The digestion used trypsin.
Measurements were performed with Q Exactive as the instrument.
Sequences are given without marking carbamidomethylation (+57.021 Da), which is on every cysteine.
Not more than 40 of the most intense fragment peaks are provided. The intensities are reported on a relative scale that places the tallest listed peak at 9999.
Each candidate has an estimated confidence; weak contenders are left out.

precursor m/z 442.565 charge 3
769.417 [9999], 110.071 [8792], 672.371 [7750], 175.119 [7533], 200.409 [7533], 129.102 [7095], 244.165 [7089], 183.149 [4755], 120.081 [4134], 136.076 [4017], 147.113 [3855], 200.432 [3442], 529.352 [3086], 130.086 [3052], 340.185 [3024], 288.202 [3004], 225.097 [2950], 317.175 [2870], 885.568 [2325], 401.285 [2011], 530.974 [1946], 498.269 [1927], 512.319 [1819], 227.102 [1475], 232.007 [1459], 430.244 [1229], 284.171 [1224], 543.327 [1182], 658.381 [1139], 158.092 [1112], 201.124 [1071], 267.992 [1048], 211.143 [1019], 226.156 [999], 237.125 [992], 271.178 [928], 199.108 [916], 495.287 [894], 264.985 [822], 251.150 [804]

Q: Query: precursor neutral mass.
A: 1324.673 Da, calculated as (m/z − 1.00728) × 3.

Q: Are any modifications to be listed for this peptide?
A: The answer is no.

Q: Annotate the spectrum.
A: 110.071 = Imm-H | 158.092 = y(1)-17 | 175.119 = y(1) | 225.097 = b(2) | 271.178 = y(2)-17 | 288.202 = y(2) | 401.285 = y(3) | 512.319 = y(4)-17 | 529.352 = y(4) | 658.381 = y(5)

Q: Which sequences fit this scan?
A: SHKDEAEQLLR 0.99

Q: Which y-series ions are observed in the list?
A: y1, y2, y3, y4 and y5.

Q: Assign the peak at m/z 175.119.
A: At m/z 175.119: y(1), corresponding to the last residue (R), charge 1+.

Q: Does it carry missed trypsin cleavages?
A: 1, namely after K3.